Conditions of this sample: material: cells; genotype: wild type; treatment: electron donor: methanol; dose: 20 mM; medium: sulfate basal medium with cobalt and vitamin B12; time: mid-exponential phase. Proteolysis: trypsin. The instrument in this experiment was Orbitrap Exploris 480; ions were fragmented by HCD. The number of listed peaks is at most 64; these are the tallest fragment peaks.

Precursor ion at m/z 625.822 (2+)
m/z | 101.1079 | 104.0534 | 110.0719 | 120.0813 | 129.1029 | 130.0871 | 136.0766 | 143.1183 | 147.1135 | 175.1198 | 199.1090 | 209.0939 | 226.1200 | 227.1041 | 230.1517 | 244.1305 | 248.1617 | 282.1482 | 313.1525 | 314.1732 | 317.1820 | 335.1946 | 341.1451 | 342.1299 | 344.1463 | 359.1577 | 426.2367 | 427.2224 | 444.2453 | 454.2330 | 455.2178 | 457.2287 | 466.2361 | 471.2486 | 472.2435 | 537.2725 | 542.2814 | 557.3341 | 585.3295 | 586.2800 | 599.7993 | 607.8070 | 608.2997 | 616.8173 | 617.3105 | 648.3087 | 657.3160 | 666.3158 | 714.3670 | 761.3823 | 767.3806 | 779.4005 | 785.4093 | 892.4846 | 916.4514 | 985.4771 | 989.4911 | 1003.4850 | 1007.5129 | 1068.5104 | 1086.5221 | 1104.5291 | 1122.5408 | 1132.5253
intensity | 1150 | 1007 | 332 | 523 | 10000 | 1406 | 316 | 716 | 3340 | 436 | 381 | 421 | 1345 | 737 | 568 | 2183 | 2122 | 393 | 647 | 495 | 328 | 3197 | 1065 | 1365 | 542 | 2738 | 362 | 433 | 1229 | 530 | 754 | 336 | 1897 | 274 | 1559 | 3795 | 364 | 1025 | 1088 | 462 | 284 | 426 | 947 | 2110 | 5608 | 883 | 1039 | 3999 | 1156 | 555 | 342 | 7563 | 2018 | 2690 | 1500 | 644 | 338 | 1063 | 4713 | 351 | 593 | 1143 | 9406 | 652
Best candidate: KDDILEAMSTK
Certainty: near certain
Modified residues: none; Cleavages seen: 10 of 10; Protein: Outer membrane protein assembly factor BamA (bamA, A0A4P6HHS7); Residues: 245-255; Neutral mass: 1249.629 Da; Order not shown by the fragments: none
What each peak is: 147.1135 (y1 +K), 248.1617 (y2 +T), 335.1946 (y3 +S), 466.2361 (y4 +M), 537.2725 (y5 +A), 666.3158 (y6 +E), 779.4005 (y7 +L), 892.4846 (y8 +I), 1007.5129 (y9 +D), 1122.5408 (y10 +D), 244.1305 (b2 +KD), 359.1577 (b3 +D), 472.2435 (b4 +I), 585.3295 (b5 +L), 714.3670 (b6 +E), 785.4093 (b7 +A), 916.4514 (b8 +M), 1003.4850 (b9 +S), 1104.5291 (b10 +T), 129.1029 (y1-H2O), 130.0871 (y1-NH3), 230.1517 (y2-H2O), 317.1820 (y3-H2O), 648.3087 (y6-H2O), 226.1200 (b2-H2O), 227.1041 (b2-NH3), 341.1451 (b3-H2O), 342.1299 (b3-NH3), 454.2330 (b4-H2O), 455.2178 (b4-NH3), 985.4771 (b9-H2O), 1086.5221 (b10-H2O), 101.1079 (a1), 444.2453 (a4), 557.3341 (a5), 616.8173 (prec-H2O++), 617.3105 (prec-NH3++), 314.1732 (internal LEA), 344.1463 (internal DDI), 457.2287 (internal DDIL), 471.2486 (internal DILE), 104.0534 (Imm-M)